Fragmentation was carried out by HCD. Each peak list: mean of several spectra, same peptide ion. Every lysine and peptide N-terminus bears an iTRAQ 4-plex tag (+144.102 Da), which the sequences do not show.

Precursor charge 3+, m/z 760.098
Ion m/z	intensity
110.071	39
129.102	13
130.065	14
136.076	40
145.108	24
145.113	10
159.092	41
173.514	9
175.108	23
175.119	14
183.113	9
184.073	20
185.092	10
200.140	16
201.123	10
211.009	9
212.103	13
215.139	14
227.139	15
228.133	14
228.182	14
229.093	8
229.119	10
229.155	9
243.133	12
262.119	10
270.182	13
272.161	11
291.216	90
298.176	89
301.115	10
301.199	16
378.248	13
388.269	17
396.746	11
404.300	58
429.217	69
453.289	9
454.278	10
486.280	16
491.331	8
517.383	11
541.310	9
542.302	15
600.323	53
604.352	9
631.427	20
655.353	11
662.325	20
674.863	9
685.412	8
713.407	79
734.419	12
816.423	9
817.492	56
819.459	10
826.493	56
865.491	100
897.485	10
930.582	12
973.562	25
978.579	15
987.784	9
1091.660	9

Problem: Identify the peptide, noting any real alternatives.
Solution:
1. NNLNILFFNNLGENILK (99%)

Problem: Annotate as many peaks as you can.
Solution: intact tag at 145.108; y1 at 291.216; GEN internal at 301.115; y2 at 404.300; b3 at 486.280; y3 at 517.383; b4 at 600.323; y4 at 631.427; a5 at 685.412; b5 at 713.407; y6 at 817.492; b6 at 826.493; y7 at 930.582; b7 at 973.562

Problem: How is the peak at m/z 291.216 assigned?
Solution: The m/z 291.216 peak is y1, meaning the last residue (K), charge 1+.

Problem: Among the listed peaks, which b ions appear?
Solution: b3, b4, b5, b6 and b7.

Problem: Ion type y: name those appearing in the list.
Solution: y1, y2, y3, y4, y6 and y7.